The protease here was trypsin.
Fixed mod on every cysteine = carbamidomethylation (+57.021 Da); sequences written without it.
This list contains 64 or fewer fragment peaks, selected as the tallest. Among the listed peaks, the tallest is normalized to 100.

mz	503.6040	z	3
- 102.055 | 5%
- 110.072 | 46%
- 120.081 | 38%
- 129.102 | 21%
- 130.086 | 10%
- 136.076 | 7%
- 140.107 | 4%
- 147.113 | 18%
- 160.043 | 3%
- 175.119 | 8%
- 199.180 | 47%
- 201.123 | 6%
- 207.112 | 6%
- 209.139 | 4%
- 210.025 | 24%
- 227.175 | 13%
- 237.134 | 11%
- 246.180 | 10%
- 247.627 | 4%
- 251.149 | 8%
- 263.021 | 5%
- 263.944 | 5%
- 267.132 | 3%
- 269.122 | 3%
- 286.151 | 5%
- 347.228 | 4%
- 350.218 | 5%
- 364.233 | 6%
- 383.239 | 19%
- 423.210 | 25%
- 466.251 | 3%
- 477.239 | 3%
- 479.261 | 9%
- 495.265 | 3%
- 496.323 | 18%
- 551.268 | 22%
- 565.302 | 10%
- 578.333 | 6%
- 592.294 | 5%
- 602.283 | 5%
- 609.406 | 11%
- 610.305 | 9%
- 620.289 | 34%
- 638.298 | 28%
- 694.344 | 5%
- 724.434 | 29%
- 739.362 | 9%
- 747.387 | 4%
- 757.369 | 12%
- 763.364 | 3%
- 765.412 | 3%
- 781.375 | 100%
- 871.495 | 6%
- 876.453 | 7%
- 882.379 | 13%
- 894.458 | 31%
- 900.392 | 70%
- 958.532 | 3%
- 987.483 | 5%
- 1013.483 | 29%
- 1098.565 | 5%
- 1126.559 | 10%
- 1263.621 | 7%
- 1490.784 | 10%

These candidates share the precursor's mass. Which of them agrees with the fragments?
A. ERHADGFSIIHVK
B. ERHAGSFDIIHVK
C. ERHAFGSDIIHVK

Answer: B (ERHAGSFDIIHVK).

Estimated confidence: almost certain, 99%
What each peak is: 147.113 -> y1, 246.180 -> y2, 383.239 -> y3, 496.323 -> y4, 609.406 -> y5, 724.434 -> y6, 871.495 -> y7, 958.532 -> y8, 286.151 -> b2, 423.210 -> b3, 247.627 -> b4++, 551.268 -> b5, 638.298 -> b6, 900.392 -> b8, 1013.483 -> b9, 1126.559 -> b10, 1263.621 -> b11, 129.102 -> y1-H2O, 130.086 -> y1-NH3, 269.122 -> b2-NH3, 267.132 -> b5-H2O++, 620.289 -> b6-H2O, 882.379 -> b8-H2O, 102.055 -> a1, 610.305 -> a6, 1098.565 -> a10, 199.180 -> int(II-CO), 209.139 -> int(HV-CO), 227.175 -> int(II), 237.134 -> int(HV), 251.149 -> int(IH), 350.218 -> int(IHV), 364.233 -> int(IIH), 479.261 -> int(DIIH), 110.072 -> imm(H), 120.081 -> imm(F)